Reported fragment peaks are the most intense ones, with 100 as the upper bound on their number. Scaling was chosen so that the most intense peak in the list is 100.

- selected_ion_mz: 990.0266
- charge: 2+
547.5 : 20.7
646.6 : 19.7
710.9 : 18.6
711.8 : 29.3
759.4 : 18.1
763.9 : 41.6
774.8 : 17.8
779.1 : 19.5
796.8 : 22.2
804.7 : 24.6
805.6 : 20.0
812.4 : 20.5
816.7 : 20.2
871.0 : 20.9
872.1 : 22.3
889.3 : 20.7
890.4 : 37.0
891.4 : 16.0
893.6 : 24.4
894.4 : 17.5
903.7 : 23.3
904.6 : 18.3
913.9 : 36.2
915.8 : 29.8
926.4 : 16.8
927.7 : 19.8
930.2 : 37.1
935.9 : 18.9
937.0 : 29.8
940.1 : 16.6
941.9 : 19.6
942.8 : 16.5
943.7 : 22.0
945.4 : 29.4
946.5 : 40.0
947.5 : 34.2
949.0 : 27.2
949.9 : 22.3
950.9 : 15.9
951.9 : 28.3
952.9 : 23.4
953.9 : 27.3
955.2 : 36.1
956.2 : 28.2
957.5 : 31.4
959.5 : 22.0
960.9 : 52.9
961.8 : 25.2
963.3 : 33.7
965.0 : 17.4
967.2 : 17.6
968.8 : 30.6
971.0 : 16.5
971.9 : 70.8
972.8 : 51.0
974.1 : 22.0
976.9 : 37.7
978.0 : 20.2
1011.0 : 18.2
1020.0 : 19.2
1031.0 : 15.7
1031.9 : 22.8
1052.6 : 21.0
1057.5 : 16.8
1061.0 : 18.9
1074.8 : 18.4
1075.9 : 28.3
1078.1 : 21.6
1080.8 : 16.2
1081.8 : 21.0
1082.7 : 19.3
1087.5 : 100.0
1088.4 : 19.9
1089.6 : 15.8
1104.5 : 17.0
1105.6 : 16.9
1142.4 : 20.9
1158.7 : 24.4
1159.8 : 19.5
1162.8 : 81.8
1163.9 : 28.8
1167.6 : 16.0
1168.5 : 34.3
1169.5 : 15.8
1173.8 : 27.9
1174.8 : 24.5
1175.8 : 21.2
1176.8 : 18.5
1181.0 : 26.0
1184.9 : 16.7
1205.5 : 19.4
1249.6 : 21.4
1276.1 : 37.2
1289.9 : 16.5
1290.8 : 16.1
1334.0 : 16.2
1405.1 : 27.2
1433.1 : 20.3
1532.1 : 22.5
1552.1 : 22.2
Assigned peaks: 1162.8 is y12, 960.9 is y10, 1276.1 is y13, 1075.9 is y11, 1405.1 is y14, 961.8 is y10 M+1, 903.7 is y9, 1532.1 is b15, 1552.1 is y15, 547.5 is y5, 1433.1 is b14, 816.7 is y8, 646.6 is y6, 1334.0 is b13
Suggested sequence: IQSVFELSDGSGLVVTTAR - 99%
Modifications: none
Molecular formula: C86H143N23O30
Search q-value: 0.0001
Observed mass: 1978.039 Da
Order taken from the database: I1-V4, G12-L13, T16-R19

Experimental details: Sample source (organism): Selaginella moellendorffii. Protease: trypsin. Analysis was carried out on Orbitrap Fusion Lumos. Low-resolution MS/MS; allow 0.5 m/z on fragment masses.